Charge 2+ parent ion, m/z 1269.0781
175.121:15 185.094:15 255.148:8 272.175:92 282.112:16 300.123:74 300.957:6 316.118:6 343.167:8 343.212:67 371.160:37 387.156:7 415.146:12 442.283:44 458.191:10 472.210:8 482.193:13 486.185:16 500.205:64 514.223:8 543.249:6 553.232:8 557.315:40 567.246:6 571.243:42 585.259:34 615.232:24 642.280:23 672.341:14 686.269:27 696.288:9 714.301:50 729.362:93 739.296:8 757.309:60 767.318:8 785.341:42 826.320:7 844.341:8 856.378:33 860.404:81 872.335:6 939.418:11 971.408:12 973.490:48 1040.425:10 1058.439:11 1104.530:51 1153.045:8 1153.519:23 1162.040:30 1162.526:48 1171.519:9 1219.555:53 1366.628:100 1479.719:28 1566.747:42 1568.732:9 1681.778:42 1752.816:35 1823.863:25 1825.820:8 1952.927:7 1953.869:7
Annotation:
* 175.121 = y1
* 185.094 = PS internal
* 255.148 = y2-17
* 272.175 = y2
* 282.112 = DPS-18 internal
* 300.123 = DPS internal
* 316.118 = DAE internal
* 343.167 = AEAA internal
* 343.212 = y3
* 371.160 = PSDA internal
* 387.156 = DAEA internal
* 442.283 = y4
* 500.205 = PSDAE internal
* 514.223 = b5
* 557.315 = y5
* 567.246 = b6-18
* 571.243 = PSDAEA internal
* 585.259 = b6
* 672.341 = y6
* 696.288 = b7-18
* 714.301 = b7
* 729.362 = y7
* 785.341 = b8
* 856.378 = b9
* 860.404 = y8
* 971.408 = b10
* 973.490 = y9
* 1040.425 = b11-18
* 1058.439 = b11
* 1104.530 = y10
* 1153.519 = b12-18
* 1162.040 = y22^2+
* 1171.519 = b12
* 1219.555 = y11
* 1366.628 = y12
* 1479.719 = y13
* 1566.747 = y14
* 1681.778 = y15
* 1752.816 = y16
* 1823.863 = y17
Assignment: VDPSDAEAADSIFDMLMGDDVAPR
Confidence in the match: 0.99
Not ruled out: n/a
Elemental formula: C106H165N27O41S2 | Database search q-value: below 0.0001 | Precursor neutral mass: 2536.142 Da

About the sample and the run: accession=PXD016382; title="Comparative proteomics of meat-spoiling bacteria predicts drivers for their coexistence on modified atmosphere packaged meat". Protease used: trypsin. The mass spectrometer used was Q Exactive HF-X, with HCD as the fragmentation method.